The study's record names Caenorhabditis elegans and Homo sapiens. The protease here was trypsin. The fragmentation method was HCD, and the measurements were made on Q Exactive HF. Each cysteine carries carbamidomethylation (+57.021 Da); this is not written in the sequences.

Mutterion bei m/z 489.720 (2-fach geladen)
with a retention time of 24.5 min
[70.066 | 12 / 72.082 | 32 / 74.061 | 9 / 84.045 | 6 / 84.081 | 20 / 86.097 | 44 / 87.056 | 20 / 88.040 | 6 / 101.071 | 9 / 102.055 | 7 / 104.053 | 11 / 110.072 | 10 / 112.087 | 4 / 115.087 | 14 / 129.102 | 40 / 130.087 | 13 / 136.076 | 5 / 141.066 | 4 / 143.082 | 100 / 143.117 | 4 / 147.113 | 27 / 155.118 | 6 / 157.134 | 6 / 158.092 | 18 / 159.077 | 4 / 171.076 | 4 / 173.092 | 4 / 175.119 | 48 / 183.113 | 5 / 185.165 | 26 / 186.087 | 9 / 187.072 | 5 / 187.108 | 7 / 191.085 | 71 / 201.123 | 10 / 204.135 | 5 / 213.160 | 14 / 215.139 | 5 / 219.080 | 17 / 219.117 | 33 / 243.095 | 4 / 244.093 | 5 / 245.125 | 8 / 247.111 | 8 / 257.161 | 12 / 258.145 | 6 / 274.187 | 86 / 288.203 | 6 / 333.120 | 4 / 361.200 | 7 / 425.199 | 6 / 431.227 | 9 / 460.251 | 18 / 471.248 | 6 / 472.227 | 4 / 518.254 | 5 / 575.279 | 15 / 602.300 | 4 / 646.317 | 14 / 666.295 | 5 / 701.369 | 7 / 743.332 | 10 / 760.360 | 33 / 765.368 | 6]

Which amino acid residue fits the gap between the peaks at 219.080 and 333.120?
The gap equals 114.040 and corresponds to asparagine (N), which has a residue mass of 114.043.

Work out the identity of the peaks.
  175.119 y(1)
  274.187 y(2)
  460.251 y(4)
  575.279 y(5)
  646.317 y(6)
  760.360 y(7)
  219.080 b(2)
  333.120 b(3)
  158.092 y(1)-NH3
  257.161 y(2)-NH3
  743.332 y(7)-NH3
  191.085 a(2)
  72.082 imm. V
  87.056 imm. N
  88.040 imm. D
  104.053 imm. M
  112.087 imm. R-NH3

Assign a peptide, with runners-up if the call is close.
SMNADADVR
Est. probability: 0.99